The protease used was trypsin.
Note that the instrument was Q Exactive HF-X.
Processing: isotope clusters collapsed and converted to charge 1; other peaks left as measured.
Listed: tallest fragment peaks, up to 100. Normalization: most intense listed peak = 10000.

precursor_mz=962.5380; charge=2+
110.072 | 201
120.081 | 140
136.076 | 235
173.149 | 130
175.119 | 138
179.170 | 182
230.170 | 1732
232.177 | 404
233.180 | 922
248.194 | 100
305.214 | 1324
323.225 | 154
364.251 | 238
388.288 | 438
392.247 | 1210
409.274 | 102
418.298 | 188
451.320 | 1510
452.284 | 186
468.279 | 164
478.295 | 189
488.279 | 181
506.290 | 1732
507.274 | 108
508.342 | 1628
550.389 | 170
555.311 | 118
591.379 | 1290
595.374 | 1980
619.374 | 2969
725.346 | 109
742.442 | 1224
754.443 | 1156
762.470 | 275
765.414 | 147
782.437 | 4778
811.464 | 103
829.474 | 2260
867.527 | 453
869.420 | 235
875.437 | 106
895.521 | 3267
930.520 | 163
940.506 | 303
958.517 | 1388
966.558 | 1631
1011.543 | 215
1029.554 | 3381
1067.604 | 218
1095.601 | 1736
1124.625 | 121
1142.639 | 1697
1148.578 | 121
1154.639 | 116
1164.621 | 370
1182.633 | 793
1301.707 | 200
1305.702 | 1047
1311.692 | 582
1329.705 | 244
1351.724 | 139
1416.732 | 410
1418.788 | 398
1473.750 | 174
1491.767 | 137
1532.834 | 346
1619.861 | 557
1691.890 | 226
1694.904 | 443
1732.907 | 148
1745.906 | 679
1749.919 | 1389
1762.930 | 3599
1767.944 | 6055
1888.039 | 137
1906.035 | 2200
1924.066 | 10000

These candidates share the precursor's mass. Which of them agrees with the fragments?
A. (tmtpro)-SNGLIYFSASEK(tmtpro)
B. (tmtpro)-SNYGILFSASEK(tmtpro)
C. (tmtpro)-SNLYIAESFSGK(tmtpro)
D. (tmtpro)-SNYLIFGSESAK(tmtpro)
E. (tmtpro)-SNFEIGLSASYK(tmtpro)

C = (tmtpro)-SNLYIAESFSGK(tmtpro).

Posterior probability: 0.99
Peak assignments: 120.081 imm(F) | 136.076 imm(Y) | 305.214 intact tag | 364.251 a1 | 392.247 b1 | 451.320 y1 | 478.295 a2 | 488.279 b2-H2O | 506.290 b2 | 508.342 y2 | 591.379 a3 | 595.374 y3 | 619.374 b3 | 742.442 y4 | 754.443 a4 | 765.414 b4-NH3 | 782.437 b4 | 811.464 y5-H2O | 829.474 y5 | 867.527 a5 | 895.521 b5 | 940.506 y6-H2O | 958.517 y6 | 966.558 b6 | 1011.543 y7-H2O | 1029.554 y7 | 1067.604 a7 | 1095.601 b7 | 1124.625 y8-H2O | 1142.639 y8 | 1154.639 a8 | 1164.621 b8-H2O | 1182.633 b8 | 1301.707 a9 | 1305.702 y9 | 1311.692 b9-H2O | 1329.705 b9 | 1416.732 b10 | 1418.788 y10 | 1473.750 b11 | 1532.834 y11 | 1924.066 parent